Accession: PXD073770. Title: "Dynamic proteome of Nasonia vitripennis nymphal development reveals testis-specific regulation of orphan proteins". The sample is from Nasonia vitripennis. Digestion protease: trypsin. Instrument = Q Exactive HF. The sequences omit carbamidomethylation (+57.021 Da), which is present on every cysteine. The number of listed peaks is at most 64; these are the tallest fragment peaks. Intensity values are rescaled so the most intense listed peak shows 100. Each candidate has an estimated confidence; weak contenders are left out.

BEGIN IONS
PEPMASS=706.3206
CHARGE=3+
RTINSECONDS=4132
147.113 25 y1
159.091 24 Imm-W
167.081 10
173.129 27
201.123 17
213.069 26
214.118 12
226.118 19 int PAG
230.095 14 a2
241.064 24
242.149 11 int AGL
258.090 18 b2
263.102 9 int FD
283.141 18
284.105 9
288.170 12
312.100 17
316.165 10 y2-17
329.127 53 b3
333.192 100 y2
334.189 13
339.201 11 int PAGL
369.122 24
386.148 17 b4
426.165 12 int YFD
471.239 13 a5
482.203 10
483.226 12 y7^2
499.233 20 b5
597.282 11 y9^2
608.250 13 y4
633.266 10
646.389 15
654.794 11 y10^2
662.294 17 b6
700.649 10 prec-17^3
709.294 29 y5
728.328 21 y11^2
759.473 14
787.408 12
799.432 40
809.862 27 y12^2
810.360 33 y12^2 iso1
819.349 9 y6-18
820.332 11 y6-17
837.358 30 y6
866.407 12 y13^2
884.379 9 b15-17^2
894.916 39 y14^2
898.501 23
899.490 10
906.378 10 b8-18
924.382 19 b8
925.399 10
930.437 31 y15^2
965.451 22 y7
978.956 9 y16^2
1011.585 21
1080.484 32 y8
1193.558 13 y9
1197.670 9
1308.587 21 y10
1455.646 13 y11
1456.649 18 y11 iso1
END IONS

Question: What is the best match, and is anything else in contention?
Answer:
#1 CPAGLYFDIDKQTCDWK: 99%